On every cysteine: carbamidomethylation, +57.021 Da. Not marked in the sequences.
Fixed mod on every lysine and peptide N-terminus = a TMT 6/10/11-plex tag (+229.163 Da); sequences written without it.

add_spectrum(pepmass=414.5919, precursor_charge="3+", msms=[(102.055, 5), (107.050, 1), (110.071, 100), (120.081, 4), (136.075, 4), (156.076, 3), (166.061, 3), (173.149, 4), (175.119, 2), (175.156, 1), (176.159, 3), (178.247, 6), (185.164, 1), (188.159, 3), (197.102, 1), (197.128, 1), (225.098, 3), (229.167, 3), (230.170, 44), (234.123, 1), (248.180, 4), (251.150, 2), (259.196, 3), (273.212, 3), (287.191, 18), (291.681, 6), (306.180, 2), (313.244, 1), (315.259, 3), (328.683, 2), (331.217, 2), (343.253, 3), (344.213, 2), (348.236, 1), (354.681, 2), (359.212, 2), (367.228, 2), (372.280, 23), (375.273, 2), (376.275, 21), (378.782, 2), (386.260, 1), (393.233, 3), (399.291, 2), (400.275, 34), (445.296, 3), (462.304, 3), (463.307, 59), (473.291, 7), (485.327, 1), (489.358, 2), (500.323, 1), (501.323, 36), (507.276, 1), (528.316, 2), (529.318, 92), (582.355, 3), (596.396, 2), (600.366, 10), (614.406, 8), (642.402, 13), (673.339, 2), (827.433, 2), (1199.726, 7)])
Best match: GLEIHSK
ID confidence: almost certain, 99%
Modifications: only the fixed ones; Monoisotopic mass: 1240.7545 Da; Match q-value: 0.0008; Protein's organism: Homo sapiens; Measured neutral mass: 1240.754 Da; Order not shown by the fragments: none
Matched peaks: 110.071 [immonium H], 529.318 [b3], 463.307 [y2], 230.170 [whole tag], 501.323 [a3], 400.275 [b2], 372.280 [a2], 376.275 [y1], 287.191 [b1], 642.402 [b4], 600.366 [y3], 614.406 [a4], 291.681 [y3-H2O++], 102.055 [immonium E], 225.098 [int(HS)], 445.296 [y2-H2O], 582.355 [y3-H2O], 259.196 [a1], 251.150 [int(IH)], 197.102 [int(HS-CO)]

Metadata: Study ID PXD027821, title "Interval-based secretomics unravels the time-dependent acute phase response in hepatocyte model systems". The sample under study is from Homo sapiens. Experimental condition: material: secretome (cell culture supernatant). The protein sample was treated with trypsin for digestion. Spectrometer: Q Exactive.